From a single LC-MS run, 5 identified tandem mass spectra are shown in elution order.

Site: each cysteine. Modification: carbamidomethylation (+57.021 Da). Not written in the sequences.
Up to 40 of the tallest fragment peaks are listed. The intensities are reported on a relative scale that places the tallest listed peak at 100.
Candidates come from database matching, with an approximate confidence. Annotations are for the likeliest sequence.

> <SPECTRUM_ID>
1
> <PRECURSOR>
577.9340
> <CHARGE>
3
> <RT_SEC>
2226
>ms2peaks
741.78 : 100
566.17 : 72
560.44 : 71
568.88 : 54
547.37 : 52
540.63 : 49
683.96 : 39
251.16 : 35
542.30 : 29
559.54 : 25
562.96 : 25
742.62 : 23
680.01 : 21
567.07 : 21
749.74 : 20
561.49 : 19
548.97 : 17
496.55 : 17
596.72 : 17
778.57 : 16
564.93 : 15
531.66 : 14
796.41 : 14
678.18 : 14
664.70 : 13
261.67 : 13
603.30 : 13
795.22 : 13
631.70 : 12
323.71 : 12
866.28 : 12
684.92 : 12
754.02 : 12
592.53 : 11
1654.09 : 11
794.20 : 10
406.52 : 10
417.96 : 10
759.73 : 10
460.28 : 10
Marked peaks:
251.16 → b2
460.28 → b9-H2O²⁺
540.63 → y15³⁺
678.18 → b6
683.96 → y13²⁺
741.78 → y14²⁺
749.74 → b14²⁺
795.22 → y7
866.28 → y8
Top candidate: LHDSPKSTAGEDEMSK
Confidence: 0.90
Other candidates: n/a
Bonds covered: 7 of 15
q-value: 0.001
Precursor neutral mass: 1730.780 Da

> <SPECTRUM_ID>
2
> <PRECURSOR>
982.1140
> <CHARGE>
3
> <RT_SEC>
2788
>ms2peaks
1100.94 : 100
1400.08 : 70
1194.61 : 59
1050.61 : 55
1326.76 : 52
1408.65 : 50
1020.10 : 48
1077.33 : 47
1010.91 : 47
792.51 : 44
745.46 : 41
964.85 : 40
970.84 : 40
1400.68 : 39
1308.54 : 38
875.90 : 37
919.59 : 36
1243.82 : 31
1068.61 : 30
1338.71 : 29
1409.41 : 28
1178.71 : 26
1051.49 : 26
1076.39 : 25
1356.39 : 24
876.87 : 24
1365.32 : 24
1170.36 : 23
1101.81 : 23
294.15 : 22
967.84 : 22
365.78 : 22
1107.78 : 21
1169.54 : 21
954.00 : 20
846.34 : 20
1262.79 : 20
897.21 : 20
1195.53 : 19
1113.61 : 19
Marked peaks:
294.15 → y2
745.46 → b7
792.51 → y7
846.34 → b8
875.90 → y16²⁺
919.59 → b17²⁺
1077.33 → b20²⁺
1100.94 → y20²⁺
1107.78 → y10
1169.54 → b22²⁺
1194.61 → b11
1195.53 → b11 13C
1243.82 → y23²⁺
1308.54 → y24²⁺
1356.39 → y25-H2O²⁺
1365.32 → y25²⁺
1400.08 → b26²⁺
1408.65 → y26²⁺
Top candidate: KSNENGDTPNHPMGQTELSDGQLEAFK
Confidence: 0.90
Other candidates: n/a
Bonds covered: 12 of 26
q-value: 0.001
Precursor neutral mass: 2943.320 Da

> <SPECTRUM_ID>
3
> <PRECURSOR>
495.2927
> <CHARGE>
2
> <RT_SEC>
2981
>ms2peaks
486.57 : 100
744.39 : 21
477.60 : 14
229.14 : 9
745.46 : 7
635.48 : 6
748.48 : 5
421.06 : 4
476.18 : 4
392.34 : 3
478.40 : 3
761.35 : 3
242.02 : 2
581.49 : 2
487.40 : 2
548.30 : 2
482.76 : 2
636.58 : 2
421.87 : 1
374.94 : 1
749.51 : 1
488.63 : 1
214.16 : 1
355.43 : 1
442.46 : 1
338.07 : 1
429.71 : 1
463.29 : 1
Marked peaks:
229.14 → y2
242.02 → b2
392.34 → y3
486.57 → precursor-H2O²⁺
548.30 → y4
581.49 → b5-NH3
635.48 → y5
636.58 → y5 13C
744.39 → b6-NH3
745.46 → b6-NH3 13C
748.48 → y6
749.51 → y6 13C
761.35 → b6
Top candidate: QLLSRYPL
Confidence: 0.99
Other candidates: n/a
Bonds covered: 5 of 7
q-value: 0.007
Precursor neutral mass: 988.571 Da

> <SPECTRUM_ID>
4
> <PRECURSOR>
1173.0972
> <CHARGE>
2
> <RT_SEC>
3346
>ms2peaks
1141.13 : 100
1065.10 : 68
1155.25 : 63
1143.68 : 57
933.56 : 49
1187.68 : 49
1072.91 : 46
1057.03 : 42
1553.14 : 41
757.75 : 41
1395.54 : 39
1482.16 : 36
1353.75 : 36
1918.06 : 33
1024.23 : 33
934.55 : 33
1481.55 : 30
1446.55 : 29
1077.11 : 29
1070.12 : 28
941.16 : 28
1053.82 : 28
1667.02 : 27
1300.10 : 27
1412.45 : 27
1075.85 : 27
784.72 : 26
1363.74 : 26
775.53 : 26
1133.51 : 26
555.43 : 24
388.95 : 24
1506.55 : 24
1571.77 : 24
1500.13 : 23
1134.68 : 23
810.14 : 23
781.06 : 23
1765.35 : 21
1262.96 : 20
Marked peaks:
775.53 → y7
933.56 → y9
934.55 → y9 13C
1072.91 → y19²⁺
1133.51 → y11
1134.68 → y11 13C
1262.96 → y12
1363.74 → y13
1500.13 → b13
1918.06 → y17
Top candidate: SLVKFFLM[Oxidation]TESISAPTTEAEK
Confidence: 0.90
Other candidates: n/a
Bonds covered: 8 of 20
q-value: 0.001
Precursor neutral mass: 2344.180 Da

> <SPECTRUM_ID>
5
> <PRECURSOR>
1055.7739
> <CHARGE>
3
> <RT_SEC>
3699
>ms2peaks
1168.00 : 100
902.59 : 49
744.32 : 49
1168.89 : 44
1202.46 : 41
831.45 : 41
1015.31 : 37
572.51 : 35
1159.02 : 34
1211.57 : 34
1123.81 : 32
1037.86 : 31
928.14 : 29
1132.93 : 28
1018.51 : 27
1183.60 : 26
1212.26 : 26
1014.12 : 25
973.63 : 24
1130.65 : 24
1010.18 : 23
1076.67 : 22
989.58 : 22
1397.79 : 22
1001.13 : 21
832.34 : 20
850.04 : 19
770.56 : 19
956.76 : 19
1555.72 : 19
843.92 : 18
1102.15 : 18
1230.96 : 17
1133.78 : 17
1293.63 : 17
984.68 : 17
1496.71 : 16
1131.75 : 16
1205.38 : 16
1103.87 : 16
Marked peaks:
572.51 → y4
744.32 → y6
831.45 → y7
832.34 → y7 13C
843.92 → b14²⁺
902.59 → y8
928.14 → b15-H2O²⁺
1015.31 → y16²⁺ or y9
1018.51 → b16²⁺
1123.81 → b18-H2O²⁺
1130.65 → y10
1131.75 → y10 13C
1159.02 → b19-H2O²⁺
1168.00 → b19²⁺
1211.57 → b20²⁺
1293.63 → y11
1555.72 → b13
Top candidate: EGDQLNNLHDMQCMWYDLASGDSYFR
Confidence: 0.90
Other candidates: n/a
Bonds covered: 8 of 25
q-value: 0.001
Precursor neutral mass: 3164.300 Da

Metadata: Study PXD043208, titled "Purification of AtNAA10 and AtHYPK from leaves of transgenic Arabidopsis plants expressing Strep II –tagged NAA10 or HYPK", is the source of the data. Taxonomy: Arabidopsis thaliana. Strep II-tagged NAA10 (in Col-0 background) and HYPK (in hypk-3 mutant background) were expressed in transgenic Arabidopsis, and the tagged proteins were affinity-purified from leaves of six-week-old short-day soil-grown plants to identify interaction partners of the N-terminal acetyltransferase A complex by mass spectrometry. Recorded for this sample: material: leaf; time: 6 weeks after germination; medium: soil, short-day; extract: Strep-Tactin XT affinity pull-down eluate. The digestion used trypsin. Mass spectrometer Q Exactive HF, fragmentation CID. MS2 resolution: low (0.5 m/z tolerance).